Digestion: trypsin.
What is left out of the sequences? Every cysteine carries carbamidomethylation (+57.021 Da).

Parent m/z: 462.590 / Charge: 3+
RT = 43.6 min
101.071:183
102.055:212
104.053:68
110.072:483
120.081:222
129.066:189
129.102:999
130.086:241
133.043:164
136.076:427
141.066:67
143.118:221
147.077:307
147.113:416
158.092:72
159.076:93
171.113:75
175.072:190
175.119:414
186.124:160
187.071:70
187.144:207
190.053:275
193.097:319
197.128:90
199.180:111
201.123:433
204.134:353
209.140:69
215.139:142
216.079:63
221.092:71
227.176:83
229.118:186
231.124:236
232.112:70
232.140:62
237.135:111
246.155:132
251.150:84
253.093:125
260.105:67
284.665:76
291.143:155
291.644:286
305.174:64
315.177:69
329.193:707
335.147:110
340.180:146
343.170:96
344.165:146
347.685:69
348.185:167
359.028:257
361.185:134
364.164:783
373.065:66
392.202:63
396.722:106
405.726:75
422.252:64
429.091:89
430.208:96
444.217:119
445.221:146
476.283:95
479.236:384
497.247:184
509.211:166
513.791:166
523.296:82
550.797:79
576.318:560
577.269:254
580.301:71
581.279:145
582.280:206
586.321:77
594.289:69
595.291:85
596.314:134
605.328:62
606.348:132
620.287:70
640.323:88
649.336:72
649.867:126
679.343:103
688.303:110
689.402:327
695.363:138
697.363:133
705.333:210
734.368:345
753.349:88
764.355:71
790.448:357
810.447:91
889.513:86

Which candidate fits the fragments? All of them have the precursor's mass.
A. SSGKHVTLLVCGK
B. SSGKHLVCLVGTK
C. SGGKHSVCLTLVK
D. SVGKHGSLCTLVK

Which one? A, SSGKHVTLLVCGK. The number of matched b and y ions is 16 for A, 7 for B, 2 for C and 2 for D.

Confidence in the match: 0.99
Peaks accounted for: {"imm H": 110.072, "y1-18": 129.102, "y1-17": 130.086, "imm C(cam)": 133.043, "a2": 147.077, "y1": 147.113, "b2": 175.072, "y2-18": 186.124, "y2": 204.134, "b7-18^2": 340.180, "y3": 364.164, "b8-18^2": 396.722, "b8^2": 405.726, "int. GKHV": 422.252, "y4-18": 445.221, "b5-18": 479.236, "b5": 497.247, "y9^2": 513.791, "y5": 576.318, "b6": 596.314, "y11^2": 606.348, "y12^2": 649.867, "y6": 689.402, "b7": 697.363, "y7": 790.448, "b8": 810.447, "y8": 889.513}